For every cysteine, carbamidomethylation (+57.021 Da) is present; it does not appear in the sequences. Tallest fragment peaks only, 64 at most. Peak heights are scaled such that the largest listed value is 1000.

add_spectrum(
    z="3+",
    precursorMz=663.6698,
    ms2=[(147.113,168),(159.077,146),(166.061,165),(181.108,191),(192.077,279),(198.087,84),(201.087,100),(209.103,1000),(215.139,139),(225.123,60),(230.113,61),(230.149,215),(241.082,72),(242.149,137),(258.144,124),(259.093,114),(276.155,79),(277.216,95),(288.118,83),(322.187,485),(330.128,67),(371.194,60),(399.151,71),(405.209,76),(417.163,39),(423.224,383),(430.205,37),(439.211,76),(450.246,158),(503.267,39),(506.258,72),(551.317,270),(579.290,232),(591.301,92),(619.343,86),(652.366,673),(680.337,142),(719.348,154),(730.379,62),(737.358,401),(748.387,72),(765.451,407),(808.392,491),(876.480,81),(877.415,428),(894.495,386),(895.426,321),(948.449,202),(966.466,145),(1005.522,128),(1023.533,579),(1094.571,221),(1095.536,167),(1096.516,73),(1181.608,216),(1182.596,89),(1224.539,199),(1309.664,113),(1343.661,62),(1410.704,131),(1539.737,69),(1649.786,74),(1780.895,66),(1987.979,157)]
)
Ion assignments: 147.11: y1 | 276.16: y2 | 423.22: y3 | 551.32: y4 | 652.37: y5 | 765.45: y6 | 894.50: y7 | 1023.53: y8 | 1094.57: y9 | 1181.61: y10 | 591.30: y10^2 | 1309.66: y12 | 1410.70: y13 | 1780.90: y16 | 209.10: b2 | 322.19: b3 | 450.25: b4 | 579.29: b5 | 680.34: b6 | 737.36: b7 | 808.39: b8 | 895.43: b9 | 966.47: b10 | 1224.54: b12 | 258.14: y2-H2O | 405.21: y3-H2O | 876.48: y7-H2O | 1005.52: y8-H2O | 503.27: y8-H2O^2 | 1649.79: y15-H2O | 719.35: b7-H2O | 877.42: b9-H2O | 439.21: b9-H2O^2 | 948.45: b10-H2O | 181.11: a2 | 159.08: int TG | 201.09: int AE | 215.14: int IT | 230.11: int TGA | 230.15: int TK | 241.08: int EE-H2O | 242.15: int LQ | 259.09: int EE | 288.12: int ETG | 330.13: int AEE | 371.19: int LQE | 417.16: int SAEE | 506.26: int TKFE
Leading candidate: AHLQETGASAEEITKFEK, probability 0.99
Modifications: none
Chemical formula: C86H137N23O31
Calculated mass: 1987.9851 Da
Error: +1.2 ppm
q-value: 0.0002
Residues whose order the peaks leave open: A1-H2

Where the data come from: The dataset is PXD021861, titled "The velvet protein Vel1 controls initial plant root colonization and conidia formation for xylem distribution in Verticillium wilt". The sample derives from Verticillium dahliae JR2. Conditions of this sample: strain: JR2; material: mycelium; medium: potato dextrose medium; time: 72 h growth; extract: GFP-Trap affinity pull-down. enzyme=trypsin. Instrument | Q Exactive HF. The peak lists were processed by MaxQuant, which moves fragments of known charge to their 1+ m/z.